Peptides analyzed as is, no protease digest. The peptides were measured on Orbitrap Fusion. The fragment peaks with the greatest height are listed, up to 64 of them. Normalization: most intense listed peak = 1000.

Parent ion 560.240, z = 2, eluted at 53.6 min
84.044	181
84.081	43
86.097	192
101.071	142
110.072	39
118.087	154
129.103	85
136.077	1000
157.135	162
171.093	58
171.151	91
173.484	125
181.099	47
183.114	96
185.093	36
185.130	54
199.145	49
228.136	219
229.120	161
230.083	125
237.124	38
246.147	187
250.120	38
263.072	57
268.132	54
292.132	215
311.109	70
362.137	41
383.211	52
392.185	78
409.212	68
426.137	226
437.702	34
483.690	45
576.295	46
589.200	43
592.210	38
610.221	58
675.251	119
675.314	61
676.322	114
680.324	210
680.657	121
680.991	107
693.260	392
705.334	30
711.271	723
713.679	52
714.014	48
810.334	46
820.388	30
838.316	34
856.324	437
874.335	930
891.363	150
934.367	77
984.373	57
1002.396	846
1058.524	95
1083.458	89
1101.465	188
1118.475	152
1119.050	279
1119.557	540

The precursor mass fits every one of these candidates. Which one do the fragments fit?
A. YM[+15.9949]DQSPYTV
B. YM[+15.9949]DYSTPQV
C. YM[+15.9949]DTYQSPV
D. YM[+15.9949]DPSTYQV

D, namely YM[+15.9949]DPSTYQV. The matched b and y ions number 4 for A, 7 for B, 4 for C and 9 for D.

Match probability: 99%
Labelled peaks: [(84.044, "imm(Q-NH3)"), (101.071, "imm(Q)"), (118.087, "y1+"), (136.077, "imm(Y)"), (185.093, "int PS"), (228.136, "y2-H2O+"), (229.120, "y2-NH3+"), (246.147, "y2+"), (263.072, "int M[+15.9949]D"), (292.132, "int YQ"), (311.109, "b2+"), (362.137, "b3-CH4SO+"), (392.185, "y3-NH3+"), (409.212, "y3+"), (426.137, "b3+"), (592.210, "b5-H2O+"), (610.221, "b5+"), (693.260, "b6-H2O+"), (711.271, "b6+"), (810.334, "b7-CH4SO+"), (856.324, "b7-H2O+"), (874.335, "b7+"), (1002.396, "b8+")]